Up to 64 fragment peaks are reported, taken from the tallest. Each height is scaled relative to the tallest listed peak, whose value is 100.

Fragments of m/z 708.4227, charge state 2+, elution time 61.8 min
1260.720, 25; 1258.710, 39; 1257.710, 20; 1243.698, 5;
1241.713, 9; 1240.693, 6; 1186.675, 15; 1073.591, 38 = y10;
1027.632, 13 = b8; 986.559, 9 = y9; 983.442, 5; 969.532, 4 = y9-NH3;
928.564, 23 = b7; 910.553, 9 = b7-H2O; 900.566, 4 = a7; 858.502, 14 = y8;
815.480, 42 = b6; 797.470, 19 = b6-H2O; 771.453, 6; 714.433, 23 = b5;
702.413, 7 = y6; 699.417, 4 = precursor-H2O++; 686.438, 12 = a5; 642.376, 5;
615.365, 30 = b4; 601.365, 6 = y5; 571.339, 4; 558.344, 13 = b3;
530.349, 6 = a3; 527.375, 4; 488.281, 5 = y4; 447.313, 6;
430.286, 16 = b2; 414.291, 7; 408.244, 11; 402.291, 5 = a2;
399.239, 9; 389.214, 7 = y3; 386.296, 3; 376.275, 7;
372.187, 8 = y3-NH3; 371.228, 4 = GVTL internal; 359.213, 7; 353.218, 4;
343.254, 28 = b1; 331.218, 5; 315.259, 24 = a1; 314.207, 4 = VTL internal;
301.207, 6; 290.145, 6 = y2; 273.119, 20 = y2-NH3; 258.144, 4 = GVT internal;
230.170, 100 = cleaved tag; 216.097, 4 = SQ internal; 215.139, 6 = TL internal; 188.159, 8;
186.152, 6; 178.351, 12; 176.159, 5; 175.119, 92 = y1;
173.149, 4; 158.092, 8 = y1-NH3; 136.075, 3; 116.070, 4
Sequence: [TMT6plex]-LSQGVTLVVDR
Assignment confidence: high
Modified residues: a TMT 6/10/11-plex tag on the N-terminus
Chemical formula: C59[13C]4H111N16[15N]O19
Calculated monoisotopic mass: 1414.8347 Da
Precursor error: -2.7 ppm
Matched intensity: 71%
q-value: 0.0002
Species: Homo sapiens
Residues the ladder does not order: none

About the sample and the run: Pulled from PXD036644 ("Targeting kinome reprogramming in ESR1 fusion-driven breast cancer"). Species in the dataset: Homo sapiens and Mus musculus. Recorded for this sample: material: patient-derived xenograft tumor; clinical group: ER-positive breast cancer; fraction: 05. Proteolytic enzyme: trypsin. Instrument used: LTQ Orbitrap. Fragmentation used: HCD.